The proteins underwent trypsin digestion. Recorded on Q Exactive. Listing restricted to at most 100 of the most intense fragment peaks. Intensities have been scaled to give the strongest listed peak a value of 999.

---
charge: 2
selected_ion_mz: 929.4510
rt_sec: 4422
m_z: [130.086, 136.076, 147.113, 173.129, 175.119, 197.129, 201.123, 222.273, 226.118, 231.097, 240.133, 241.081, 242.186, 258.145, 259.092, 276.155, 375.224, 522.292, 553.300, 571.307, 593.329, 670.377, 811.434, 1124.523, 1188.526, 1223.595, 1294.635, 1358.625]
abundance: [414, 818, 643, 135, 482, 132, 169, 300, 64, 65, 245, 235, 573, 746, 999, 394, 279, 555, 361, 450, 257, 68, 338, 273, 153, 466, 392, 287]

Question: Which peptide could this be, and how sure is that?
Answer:
- EQ(deam)LKAVM(ox)DDFAAFVEK | 0.95

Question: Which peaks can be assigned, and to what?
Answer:
* 130.086 = y1-NH3
* 147.113 = y1
* 231.097 = a2
* 241.081 = b2-H2O
* 242.186 = internal-LK
* 258.145 = y2-H2O
* 259.092 = b2
* 276.155 = y2
* 375.224 = y3
* 522.292 = y4
* 553.300 = b5-H2O
* 571.307 = b5
* 593.329 = y5
* 670.377 = b6
* 811.434 = y7
* 1124.523 = y10-CH4SO
* 1188.526 = y10
* 1223.595 = y11-CH4SO
* 1294.635 = y12-CH4SO
* 1358.625 = y12

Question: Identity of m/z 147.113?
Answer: The signal at m/z 147.113 corresponds to y1, namely the last residue (K), charge 1+.

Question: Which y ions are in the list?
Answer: y1, y2, y3, y4, y5, y7, y10 and y12.

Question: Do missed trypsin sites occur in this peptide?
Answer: Total missed: 1 (after K4).

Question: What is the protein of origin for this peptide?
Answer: Albumin (ALB, P02768), residues 566 to 581.